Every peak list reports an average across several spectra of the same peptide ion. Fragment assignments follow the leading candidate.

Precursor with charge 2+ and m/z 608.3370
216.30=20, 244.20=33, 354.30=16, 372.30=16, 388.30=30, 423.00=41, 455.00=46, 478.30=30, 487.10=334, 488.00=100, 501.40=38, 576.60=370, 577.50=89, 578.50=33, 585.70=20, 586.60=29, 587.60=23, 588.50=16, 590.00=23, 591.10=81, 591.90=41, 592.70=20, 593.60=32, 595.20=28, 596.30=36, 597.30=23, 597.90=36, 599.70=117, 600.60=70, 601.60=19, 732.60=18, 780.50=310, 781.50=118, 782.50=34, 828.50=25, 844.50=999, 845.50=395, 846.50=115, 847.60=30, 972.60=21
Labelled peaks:
216.30: a2
244.20: b2
354.30: b3-H2O
372.30: b3
388.30: y3
423.00: y7^2+
487.10: y8^2+
501.40: y4
599.70: prec-H2O^2+
828.50: b7
844.50: y7
845.50: y7 iso1
972.60: y8
Possible peptides:
* GWKPM[Oxidation]VIVNR	0.99
Formula: C55H90N16O13S | Explained intensity: 54% | Bond coverage: 4 of 9

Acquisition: Derived from Rattus norvegicus. For these spectra the fragmentation method was CID. The fragment scans are low resolution (about ±0.5 m/z).